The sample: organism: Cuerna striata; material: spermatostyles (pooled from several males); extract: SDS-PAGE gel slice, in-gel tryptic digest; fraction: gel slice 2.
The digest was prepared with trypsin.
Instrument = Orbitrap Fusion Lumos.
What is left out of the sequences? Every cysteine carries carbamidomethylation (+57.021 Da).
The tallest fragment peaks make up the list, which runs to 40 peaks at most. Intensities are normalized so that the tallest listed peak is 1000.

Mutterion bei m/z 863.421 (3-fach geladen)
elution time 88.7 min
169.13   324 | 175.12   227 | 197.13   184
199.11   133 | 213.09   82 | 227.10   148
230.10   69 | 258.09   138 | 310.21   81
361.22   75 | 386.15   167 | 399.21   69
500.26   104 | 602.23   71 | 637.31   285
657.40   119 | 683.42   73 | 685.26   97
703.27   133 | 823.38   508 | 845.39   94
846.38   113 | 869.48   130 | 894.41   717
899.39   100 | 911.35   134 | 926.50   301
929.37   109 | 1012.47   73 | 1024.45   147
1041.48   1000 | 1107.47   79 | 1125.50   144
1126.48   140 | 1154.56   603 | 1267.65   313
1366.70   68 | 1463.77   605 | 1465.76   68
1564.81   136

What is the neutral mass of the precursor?
The value is 2587.241 Da, the product of (m/z − 1.00728) and 3.

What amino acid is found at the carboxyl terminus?
Arginine, symbol R.

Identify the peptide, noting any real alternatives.
PVPEPCQSETPVLLFAGEHTSHR, 0.99

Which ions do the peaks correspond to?
a2	169.13
y1	175.12
b2	197.13
int TP	199.11
int PE	227.10
int PC-CO	230.10
int PC	258.09
int PVL	310.21
int PCQ	386.15
y3	399.21
y4	500.26
y5	637.31
int PCQSET	703.27
y7	823.38
y8	894.41
y9	1041.48
b10-H2O	1107.47
b10	1125.50
y10	1154.56
y11	1267.65
y12	1366.70
y13	1463.77
y14	1564.81

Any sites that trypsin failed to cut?
None.